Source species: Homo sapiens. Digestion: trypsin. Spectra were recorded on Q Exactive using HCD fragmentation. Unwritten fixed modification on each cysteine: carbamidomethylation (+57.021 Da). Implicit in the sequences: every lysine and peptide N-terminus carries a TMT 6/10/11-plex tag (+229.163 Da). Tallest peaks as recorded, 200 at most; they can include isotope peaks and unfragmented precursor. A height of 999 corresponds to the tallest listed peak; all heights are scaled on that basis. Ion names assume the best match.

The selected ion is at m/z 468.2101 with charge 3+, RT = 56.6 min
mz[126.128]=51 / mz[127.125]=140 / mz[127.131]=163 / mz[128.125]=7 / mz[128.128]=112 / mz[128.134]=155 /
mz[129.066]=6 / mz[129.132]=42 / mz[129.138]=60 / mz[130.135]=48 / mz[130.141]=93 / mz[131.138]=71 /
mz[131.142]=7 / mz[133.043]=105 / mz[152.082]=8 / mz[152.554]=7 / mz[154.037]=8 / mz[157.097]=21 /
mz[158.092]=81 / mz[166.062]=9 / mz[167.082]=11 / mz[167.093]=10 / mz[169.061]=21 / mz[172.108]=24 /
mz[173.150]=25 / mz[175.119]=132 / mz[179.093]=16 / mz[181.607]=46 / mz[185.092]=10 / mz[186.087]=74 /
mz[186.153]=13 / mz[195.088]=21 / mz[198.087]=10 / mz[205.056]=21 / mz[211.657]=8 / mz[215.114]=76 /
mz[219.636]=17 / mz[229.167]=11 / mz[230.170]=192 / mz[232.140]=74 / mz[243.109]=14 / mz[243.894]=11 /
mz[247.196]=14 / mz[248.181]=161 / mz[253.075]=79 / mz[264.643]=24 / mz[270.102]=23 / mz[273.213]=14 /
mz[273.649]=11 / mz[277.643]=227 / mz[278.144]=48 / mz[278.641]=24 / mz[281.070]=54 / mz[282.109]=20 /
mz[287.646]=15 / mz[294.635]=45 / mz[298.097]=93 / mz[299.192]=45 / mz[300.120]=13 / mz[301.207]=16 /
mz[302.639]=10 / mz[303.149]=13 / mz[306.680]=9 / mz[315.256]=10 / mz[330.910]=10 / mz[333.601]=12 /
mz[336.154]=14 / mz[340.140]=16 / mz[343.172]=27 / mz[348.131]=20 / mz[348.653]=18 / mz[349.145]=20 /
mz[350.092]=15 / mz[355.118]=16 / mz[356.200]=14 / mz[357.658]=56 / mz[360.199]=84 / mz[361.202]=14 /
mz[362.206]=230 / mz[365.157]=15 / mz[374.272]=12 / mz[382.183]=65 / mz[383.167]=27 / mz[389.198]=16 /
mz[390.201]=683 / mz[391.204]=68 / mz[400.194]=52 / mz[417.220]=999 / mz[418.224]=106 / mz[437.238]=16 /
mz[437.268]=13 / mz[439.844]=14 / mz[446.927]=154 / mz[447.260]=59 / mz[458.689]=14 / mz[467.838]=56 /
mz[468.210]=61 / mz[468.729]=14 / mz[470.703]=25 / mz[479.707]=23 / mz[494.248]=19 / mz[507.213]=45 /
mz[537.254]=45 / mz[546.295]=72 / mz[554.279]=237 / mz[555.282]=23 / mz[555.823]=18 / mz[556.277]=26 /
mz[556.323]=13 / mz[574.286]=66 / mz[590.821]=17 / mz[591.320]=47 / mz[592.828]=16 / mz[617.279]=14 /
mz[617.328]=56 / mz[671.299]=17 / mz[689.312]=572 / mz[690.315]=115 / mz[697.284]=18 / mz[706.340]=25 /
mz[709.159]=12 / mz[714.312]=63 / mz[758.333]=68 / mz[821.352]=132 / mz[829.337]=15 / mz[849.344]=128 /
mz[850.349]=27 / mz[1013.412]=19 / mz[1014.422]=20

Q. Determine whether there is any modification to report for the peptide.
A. None to report.

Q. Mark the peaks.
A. reporter (126.128) | reporter (127.125) | reporter (127.131) | reporter (128.125) | reporter (128.128) | reporter (128.134) | reporter (129.132) | reporter (129.138) | reporter (130.135) | reporter (130.141) | reporter (131.138) | reporter (131.142) | immonium C(cam) (133.043) | int PS-CO (157.097) | y1-NH3 (158.092) | int PS-H2O (167.082) | int HG-CO (167.093) | y1 (175.119) | int PS (185.092) | int GQ (186.087) | int HG (195.088) | y2-NH3 (215.114) | tag ion (230.170) | y2 (232.140) | int GQG (243.109) | int CH-CO (270.102) | y5^2 (277.643) | y5^2 isotope (278.144) | int PSD-H2O (282.109) | int CH (298.097) | int PSD (300.120) | y3-NH3 (343.172) | y6-NH3^2 (349.145) | int CHG (355.118) | y6^2 (357.658) | y3 (360.199) | y3 isotope (361.202) | a1 (362.206) | b1 (390.201) | b1 isotope (391.204) | y4-NH3 (400.194) | y4 (417.220) | y4 isotope (418.224) | y8^2 (458.689) | prec^3 (468.210) | y9^2 (507.213) | y5-NH3 (537.254) | a3 (546.295) | y5 (554.279) | y5 isotope (555.282) | b3-H2O (556.277) | b3 (574.286) | b4-H2O (671.299) | b4 (689.312) | b4 isotope (690.315) | y6-NH3 (697.284) | y6 (714.312) | a5 (821.352) | y7 (829.337) | b5 (849.344) | b5 isotope (850.349)

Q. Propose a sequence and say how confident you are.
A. CPSDCHGQGR, high, 99%

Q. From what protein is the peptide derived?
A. Tenascin (TNC, P24821), residues 563 to 572.